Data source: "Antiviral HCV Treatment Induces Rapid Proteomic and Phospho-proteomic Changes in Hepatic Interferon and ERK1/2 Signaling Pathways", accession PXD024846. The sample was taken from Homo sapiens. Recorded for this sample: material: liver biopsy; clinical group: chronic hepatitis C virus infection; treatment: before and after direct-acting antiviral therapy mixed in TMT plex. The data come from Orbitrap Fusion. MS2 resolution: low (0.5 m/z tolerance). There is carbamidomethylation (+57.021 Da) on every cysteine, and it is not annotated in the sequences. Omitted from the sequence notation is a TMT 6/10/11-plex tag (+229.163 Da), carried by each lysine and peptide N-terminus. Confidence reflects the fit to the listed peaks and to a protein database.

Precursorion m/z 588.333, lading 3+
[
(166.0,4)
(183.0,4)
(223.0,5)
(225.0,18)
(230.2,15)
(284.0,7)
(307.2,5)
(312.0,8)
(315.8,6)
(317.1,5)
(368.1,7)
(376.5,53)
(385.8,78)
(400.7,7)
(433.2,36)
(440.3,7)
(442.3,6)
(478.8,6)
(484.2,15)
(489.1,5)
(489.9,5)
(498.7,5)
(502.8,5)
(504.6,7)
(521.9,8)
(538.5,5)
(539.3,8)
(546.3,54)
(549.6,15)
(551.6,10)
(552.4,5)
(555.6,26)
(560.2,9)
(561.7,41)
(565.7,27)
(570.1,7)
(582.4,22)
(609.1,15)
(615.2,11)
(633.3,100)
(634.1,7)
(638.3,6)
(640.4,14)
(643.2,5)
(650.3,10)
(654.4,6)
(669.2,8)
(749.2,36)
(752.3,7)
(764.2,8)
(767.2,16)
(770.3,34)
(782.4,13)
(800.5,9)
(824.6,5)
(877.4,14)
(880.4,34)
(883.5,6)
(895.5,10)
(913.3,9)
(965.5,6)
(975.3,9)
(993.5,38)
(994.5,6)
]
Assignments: y2 +GK at 433.2, y3 +L at 546.3, y4 +S at 633.3, y5 +H at 770.3, y5(2+) at 385.8, y6 +I at 883.5, y6(2+) at 442.3, y7(2+) +L at 498.7, y10(2+) +PSV at 640.4, b2 +SS[Phospho] at 484.2, b5 +PSV at 767.2, b6 +L at 880.4, b7 +I at 993.5, b8(2+) +H at 565.7, b9(2+) +S at 609.1, y5-H2O at 752.3, b4-H2O at 650.3, b5-H2O at 749.2, b6-H3PO4 at 782.4, b7-H3PO4 at 895.5, b9-H3PO4(2+) at 560.2, prec-H3PO4(3+) at 555.6, prec-H2O(3+) at 582.4, y4 isotope at 634.1, b7 isotope at 994.5
Best candidate: SS[Phospho]PSVLIHSLGK, probability 0.90; S[Phospho]SPSVLIHSLGK, probability 0.05
Modifications: phosphorylation on S2 | Chemical formula: C70[13C]8H134N17[15N]2O24P | Source protein: Ankycorbin (RAI14, Q9P0K7) | Location: 411-422 | Residues whose order the peaks leave open: S1-S2, P3-V5, G11-K12